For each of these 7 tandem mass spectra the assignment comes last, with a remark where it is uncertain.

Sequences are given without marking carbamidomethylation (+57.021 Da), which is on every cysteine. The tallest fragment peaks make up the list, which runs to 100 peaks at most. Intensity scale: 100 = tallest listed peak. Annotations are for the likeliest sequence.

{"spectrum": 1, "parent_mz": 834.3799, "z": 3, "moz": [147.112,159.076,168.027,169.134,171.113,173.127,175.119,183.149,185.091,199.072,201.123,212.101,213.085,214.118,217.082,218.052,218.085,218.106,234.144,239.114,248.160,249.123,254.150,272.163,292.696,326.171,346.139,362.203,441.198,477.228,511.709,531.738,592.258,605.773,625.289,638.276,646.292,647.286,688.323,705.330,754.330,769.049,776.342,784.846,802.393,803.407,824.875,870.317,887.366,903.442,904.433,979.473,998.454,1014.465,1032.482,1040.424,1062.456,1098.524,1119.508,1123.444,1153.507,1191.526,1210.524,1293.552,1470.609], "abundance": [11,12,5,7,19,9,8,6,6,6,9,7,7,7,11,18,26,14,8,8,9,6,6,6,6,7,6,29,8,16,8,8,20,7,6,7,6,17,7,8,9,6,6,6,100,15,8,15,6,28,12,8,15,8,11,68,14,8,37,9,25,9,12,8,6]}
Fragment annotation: 147.112 = y1 +K, 234.144 = y2 +S, 362.203 = y4 +GA, 477.228 = y5 +D, 239.114 = y5 2+, 592.258 = y6 +D, 705.330 = y7 +L, 802.393 = y8 +P, 903.442 = y9 +T, 1032.482 = y10 +E, 1119.508 = y11 +S, 646.292 = y13 2+ +TA, 171.113 = b2 +AV, 272.163 = b3 +T, 625.289 = b6 +DTH, 754.330 = b7 +E, 1040.424 = b10 +NGD, 1153.507 = b11 +L, 1210.524 = b12 +G, 605.773 = b12 2+, 688.323 = y7-NH3, 1014.465 = y10-H2O, 998.454 = y20-H2O 2+, 254.150 = b3-H2O, 511.709 = b10-H2O 2+, 1293.552 = b13-H2O, 647.286 = b13-H2O 2+, 159.076 = internal-GT, 173.127 = internal-VT-CO, 199.072 = internal-TD-H2O, 201.123 = internal-VT, 217.082 = internal-TD, 326.171 = internal-PLD, 441.198 = internal-PLDD
Sequences that fit:
  AVTDTHENGDLGTASETPLDDGASK	0.99

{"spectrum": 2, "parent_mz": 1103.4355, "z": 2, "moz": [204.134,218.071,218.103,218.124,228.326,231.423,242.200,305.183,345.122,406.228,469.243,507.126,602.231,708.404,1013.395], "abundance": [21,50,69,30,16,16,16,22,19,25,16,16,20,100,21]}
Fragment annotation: 204.134 = y2 +GK, 305.183 = y3 +T, 406.228 = y4 +T, 1013.395 = y9, 345.122 = b4-H2O
Sequences that fit:
  GGTM[Oxidation]TDLDEQEDESM[Oxidation]ETTGK	0.60

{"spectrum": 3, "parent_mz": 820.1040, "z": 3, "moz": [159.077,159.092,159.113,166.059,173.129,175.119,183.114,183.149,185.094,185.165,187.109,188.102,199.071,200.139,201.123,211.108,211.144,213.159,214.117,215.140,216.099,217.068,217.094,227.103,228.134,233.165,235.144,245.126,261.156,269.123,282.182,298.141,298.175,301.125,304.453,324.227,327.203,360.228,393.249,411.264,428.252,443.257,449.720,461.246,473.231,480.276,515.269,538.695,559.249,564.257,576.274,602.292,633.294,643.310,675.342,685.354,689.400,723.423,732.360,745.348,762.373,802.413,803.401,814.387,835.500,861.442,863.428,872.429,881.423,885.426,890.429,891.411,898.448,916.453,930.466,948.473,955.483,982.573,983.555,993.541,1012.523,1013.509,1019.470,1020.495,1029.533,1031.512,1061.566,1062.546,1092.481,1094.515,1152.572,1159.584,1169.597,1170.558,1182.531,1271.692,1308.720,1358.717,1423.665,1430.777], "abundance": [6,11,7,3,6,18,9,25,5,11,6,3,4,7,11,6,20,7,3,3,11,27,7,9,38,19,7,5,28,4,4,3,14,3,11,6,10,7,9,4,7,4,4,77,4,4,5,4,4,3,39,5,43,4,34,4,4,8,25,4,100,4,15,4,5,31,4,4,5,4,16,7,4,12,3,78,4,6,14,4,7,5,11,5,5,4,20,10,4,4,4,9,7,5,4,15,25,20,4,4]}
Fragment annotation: 175.119 = y1 +R, 461.246 = y4 +GTQ, 576.274 = y5 +D, 675.342 = y6 +V, 762.373 = y7 +S, 861.442 = y8 +V, 948.473 = y9 +S, 1061.566 = y10 +L, 1271.692 = y12 +PL, 1358.717 = y13 +S, 228.134 = b2 +LN, 327.203 = b3 +V, 428.252 = b4 +T, 802.413 = b7 +STW, 916.453 = b8 +N, 1029.533 = b9 +L, 559.249 = y5-NH3, 745.348 = y7-NH3, 930.466 = y9-H2O, 211.108 = b2-NH3, 898.448 = b8-H2O, 1169.597 = b11-H2O, 200.139 = a2, 159.077 = internal-AS, 159.113 = internal-SV-CO, 173.129 = internal-VT-CO, 183.114 = internal-VT-H2O, 183.149 = internal-PL-CO, 185.094 = internal-SP, 187.109 = internal-SV, 201.123 = internal-VT, 211.144 = internal-PL, 214.117 = internal-NV, 298.175 = internal-SPL, 324.227 = internal-PLL, 159.092 = immonium W
Sequences that fit:
  LNVTSTWNLASPLLSVSVDGTQR	0.99

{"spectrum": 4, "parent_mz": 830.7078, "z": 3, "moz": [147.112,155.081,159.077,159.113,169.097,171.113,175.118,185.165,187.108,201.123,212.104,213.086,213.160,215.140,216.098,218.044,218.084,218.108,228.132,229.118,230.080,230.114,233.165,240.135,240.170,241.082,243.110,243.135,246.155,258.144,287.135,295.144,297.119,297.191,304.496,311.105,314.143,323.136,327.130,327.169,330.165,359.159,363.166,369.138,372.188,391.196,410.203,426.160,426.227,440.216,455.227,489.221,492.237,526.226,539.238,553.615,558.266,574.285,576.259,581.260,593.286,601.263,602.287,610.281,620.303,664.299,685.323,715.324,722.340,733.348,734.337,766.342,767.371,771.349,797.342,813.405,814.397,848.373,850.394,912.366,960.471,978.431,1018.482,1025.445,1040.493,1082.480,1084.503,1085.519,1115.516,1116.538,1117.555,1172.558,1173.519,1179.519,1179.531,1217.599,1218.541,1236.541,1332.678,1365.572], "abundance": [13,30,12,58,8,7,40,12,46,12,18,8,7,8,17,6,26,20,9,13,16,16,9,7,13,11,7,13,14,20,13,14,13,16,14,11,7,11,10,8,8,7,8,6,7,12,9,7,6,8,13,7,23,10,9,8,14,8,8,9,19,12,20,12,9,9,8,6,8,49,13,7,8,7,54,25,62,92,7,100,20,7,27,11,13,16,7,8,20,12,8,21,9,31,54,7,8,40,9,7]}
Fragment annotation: 175.118 = y1 +R, 391.196 = y3 +SE, 492.237 = y4 +T, 593.286 = y5 +T, 797.342 = y7 +GM[Oxidation], 912.366 = y8 +D, 1025.445 = y9 +I, 1082.480 = y10 +G, 1179.531 = y11 +P, 1236.541 = y12 +G, 1365.572 = y13 +E, 187.108 = b2 +SV, 258.144 = b3 +A, 620.303 = b6 +SQF, 767.371 = b7 +F, 287.135 = y2-NH3, 576.259 = y5-NH3, 733.348 = y7-CH4SO, 848.373 = y8-CH4SO, 1018.482 = y10-CH4SO, 581.260 = y11-H2O 2+, 1172.558 = y12-CH4SO, 1218.541 = y12-H2O, 169.097 = b2-H2O, 240.135 = b3-H2O, 327.169 = b4-H2O, 455.227 = b5-H2O, 602.287 = b6-H2O, 850.394 = b8-H2O, 159.113 = a2, 212.104 = internal-GPG, 363.166 = internal-SQF, 440.216 = internal-PGIDG
Sequences that fit:
  SVASQFFTQEEGPGIDGM[Oxidation]TTSER	0.99

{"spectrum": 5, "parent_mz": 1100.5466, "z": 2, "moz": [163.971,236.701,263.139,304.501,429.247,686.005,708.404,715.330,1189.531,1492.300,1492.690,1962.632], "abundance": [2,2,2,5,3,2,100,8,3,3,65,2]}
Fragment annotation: 708.404 = y5, 1492.690 = b13
Sequences that fit:
  EPERRPGQPGSDWPHRLW	0.55

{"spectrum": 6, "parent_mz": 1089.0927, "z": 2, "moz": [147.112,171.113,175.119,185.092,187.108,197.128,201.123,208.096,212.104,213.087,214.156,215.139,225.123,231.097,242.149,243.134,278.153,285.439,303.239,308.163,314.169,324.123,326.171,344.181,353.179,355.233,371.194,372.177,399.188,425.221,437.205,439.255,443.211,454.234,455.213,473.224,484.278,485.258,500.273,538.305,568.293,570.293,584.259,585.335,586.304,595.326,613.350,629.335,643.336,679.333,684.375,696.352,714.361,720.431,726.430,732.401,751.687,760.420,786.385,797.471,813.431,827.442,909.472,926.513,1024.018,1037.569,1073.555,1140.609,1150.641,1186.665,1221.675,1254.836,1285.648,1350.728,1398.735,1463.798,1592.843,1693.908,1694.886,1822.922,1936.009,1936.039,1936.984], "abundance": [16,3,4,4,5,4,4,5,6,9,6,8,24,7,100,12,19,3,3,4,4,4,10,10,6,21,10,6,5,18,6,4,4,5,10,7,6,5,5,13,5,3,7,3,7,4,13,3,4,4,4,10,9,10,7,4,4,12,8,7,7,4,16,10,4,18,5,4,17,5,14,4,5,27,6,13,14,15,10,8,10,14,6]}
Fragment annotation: 147.112 = y1 +K, 278.153 = y2 +M, 425.221 = y3 +F, 538.305 = y4 +L, 909.472 = y7 +EEL, 1037.569 = y8 +K, 1150.641 = y9 +L, 1221.675 = y10 +A, 1350.728 = y11 +E, 1463.798 = y12 +I, 732.401 = y12 2+, 1592.843 = y13 +E, 1693.908 = y14 +T, 1822.922 = y15 +E, 1936.039 = y16 +L, 242.149 = b2 +LQ, 355.233 = b3 +L, 484.278 = b4 +E, 585.335 = b5 +T, 714.361 = b6 +E, 827.442 = b7 +I, 1140.609 = b10 +EAL, 1024.018 = y17-NH3 2+, 225.123 = b2-NH3, 568.293 = b5-NH3, 696.352 = b6-H2O, 214.156 = a2, 213.087 = internal-ET-H2O, 215.139 = internal-LE-CO, 231.097 = internal-ET, 243.134 = internal-LE, 314.169 = internal-IEA, 326.171 = internal-LET-H2O, 344.181 = internal-LET, 353.179 = internal-QLE-H2O, 371.194 = internal-QLE, 372.177 = internal-EIE, 443.211 = internal-EIEA, 473.224 = internal-LETE, 485.258 = internal-EELL, 500.273 = internal-LKEE
Sequences that fit:
  LQLETEIEALKEELLFMK	0.99

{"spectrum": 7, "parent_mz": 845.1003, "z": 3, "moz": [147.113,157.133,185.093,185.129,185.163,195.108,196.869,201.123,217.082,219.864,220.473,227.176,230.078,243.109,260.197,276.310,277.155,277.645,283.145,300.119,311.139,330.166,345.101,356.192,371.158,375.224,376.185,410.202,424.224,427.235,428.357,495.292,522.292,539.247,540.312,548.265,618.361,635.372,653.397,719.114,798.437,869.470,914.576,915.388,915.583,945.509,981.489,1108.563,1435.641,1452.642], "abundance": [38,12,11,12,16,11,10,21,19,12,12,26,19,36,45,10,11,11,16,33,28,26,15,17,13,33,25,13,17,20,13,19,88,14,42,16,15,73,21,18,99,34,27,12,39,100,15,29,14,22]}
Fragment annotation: 147.113 = y1 +K, 260.197 = y2 +L, 375.224 = y3 +D, 522.292 = y4 +F, 635.372 = y5 +L, 798.437 = y6 +Y, 945.509 = y7 +F, 1108.563 = y8 +Y, 185.129 = b2 +LA, 427.235 = b4 +NQ, 540.312 = b5 +L, 653.397 = b6 +L, 869.470 = b8 +TD, 1435.641 = y11-NH3, 410.202 = b4-NH3, 157.133 = a2, 217.082 = internal-TD, 227.176 = internal-LL, 230.078 = internal-DN, 243.109 = internal-NQ, 277.155 = internal-YL, 283.145 = internal-YF-CO, 311.139 = internal-YF, 330.166 = internal-LTD, 345.101 = internal-DDN, 356.192 = internal-NQL, 376.185 = internal-LFD, 424.224 = internal-FYL, 539.247 = internal-YLFD
Sequences that fit:
  LANQLLTDLVDDNYFYLFDLK	0.99

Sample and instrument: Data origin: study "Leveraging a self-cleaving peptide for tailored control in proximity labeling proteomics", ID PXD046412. The sample under study is from Homo sapiens. The study tests a T2A self-cleaving peptide and a non-cleavable mutant as matched controls for TurboID proximity labeling, so that the protein of interest is present in both experimental and control setups. It is applied to find interactors of the glucocorticoid receptor and the SARS-CoV-2 nucleocapsid and NSP7 proteins in doxycycline-inducible human cells. The digestion used trypsin. The instrument in this experiment was Q Exactive HF. Fragments with a clear isotope pattern were recalculated as singly charged ions.